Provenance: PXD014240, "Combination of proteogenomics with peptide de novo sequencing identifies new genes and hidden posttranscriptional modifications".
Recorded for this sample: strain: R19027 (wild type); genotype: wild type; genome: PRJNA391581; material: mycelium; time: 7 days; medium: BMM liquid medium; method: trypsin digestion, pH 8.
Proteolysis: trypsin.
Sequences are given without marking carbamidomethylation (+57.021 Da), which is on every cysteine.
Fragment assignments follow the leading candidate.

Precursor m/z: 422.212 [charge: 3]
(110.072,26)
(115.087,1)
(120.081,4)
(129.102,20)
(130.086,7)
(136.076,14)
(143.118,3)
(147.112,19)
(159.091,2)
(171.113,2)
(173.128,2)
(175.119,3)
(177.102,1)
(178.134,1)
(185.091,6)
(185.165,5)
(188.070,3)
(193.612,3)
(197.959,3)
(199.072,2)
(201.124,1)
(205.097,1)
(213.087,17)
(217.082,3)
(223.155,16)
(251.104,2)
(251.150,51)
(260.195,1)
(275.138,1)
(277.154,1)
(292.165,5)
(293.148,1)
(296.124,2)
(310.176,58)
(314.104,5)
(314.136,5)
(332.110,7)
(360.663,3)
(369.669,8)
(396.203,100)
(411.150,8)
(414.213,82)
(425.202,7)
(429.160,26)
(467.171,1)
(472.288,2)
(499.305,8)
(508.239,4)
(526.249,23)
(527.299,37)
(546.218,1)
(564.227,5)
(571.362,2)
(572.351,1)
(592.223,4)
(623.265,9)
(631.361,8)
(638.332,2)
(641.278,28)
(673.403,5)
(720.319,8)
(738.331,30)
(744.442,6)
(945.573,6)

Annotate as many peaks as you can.
147.112,y1 +K
310.176,y2 +Y
425.202,y3 +D
526.249,y4 +T
641.278,y5 +D
738.331,y6 +P
369.669,y6²⁺
251.150,b2 +HL
414.213,b3 +Y
527.299,b4 +L
129.102,y1-H2O
130.086,y1-NH3
292.165,y2-H2O
293.148,y2-NH3
508.239,y4-H2O
623.265,y5-H2O
720.319,y6-H2O
360.663,y6-H2O²⁺
396.203,b3-H2O
223.155,a2
499.305,a4
185.091,internal-PD-CO
199.072,internal-DT-H2O
213.087,internal-PD
217.082,internal-DT
277.154,internal-LY
296.124,internal-PDT-H2O
314.136,internal-PDT
332.110,internal-DTD
429.160,internal-PDTD
592.223,internal-PDTDY
110.072,immonium H
136.076,immonium Y

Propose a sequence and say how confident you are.
HLYLPDTDYK, confident, 99%

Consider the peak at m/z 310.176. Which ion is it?
The ion at m/z 310.176 is y2, corresponding to the last 2 residues (YK), charge 1+.

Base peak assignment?
Ion b3-H2O is the peak at m/z 396.203: the first 3 residues (HLY), charge 1+ after loss of water.